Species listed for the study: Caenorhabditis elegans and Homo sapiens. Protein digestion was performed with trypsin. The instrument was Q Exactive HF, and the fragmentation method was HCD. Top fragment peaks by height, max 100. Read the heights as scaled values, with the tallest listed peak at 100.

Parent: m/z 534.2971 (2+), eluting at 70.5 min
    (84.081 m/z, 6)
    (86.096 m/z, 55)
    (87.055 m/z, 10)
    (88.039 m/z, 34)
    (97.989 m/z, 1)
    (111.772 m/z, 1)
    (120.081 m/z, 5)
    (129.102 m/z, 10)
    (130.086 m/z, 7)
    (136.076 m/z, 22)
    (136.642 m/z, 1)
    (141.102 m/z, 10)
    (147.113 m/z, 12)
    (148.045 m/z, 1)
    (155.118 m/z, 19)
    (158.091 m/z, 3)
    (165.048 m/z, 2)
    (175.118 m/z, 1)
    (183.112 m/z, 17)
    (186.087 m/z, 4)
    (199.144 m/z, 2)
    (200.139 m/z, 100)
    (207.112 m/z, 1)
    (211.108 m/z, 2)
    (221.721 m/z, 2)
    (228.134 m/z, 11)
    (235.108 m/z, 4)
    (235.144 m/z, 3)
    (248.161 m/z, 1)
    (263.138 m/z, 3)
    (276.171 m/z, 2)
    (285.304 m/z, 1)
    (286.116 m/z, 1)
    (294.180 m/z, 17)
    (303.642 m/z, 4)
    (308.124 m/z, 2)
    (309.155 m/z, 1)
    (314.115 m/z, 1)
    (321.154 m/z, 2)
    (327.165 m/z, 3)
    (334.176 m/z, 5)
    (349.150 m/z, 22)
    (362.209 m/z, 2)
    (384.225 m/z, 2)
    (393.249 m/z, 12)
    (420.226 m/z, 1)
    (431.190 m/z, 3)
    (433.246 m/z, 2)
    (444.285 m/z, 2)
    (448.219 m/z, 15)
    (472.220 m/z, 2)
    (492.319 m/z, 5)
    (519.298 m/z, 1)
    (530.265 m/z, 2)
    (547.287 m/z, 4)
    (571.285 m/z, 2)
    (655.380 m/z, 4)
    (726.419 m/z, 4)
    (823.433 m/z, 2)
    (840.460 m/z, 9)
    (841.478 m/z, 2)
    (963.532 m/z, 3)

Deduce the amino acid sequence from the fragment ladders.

From precursor m/z 534.2971 and charge 2+, the neutral mass comes to 1066.580 Da.

The y series is read from the C-terminus and starts from water plus a proton (19.018):
y1 147.113: +128.095 = K
y2 294.180: +147.067 = F
y3 393.249: +99.069 = V
y4 492.319: +99.070 = V
y5 655.380: +163.061 = Y
y6 726.419: +71.039 = A
y7 840.460: +114.041 = N
How far from the last y ion to MH+? 227.13 = maybe A + R, or L/I + N, or Q + V; order not shown

Result: [gap 227.13]NAYVVFK, incomplete where a mass is shown.

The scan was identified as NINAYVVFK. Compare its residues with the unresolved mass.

NI weighs 227.127, for the gap of 227.13.
Calculated mass 1066.581 Da; observed 1066.580 Da.

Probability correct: 99%
Assignments:
  147.113 y1
  294.180 y2
  393.249 y3
  492.319 y4
  655.380 y5
  726.419 y6
  840.460 y7
  228.134 b2
  129.102 y1-H2O
  130.086 y1-NH3
  276.171 y2-H2O
  823.433 y7-NH3
  211.108 b2-NH3
  87.055 a1
  200.139 a2
  158.091 NA-CO internal
  186.087 NA internal
  199.144 VV internal
  207.112 AY-CO internal
  235.108 AY internal
  235.144 YV-CO internal
  263.138 YV internal
  334.176 AYV internal
  349.150 NAY internal
  362.209 YVV internal
  433.246 AYVV internal
  448.219 NAYV internal
  84.081 Imm-K-NH3
  86.096 Imm-L/I
  120.081 Imm-F
  136.076 Imm-Y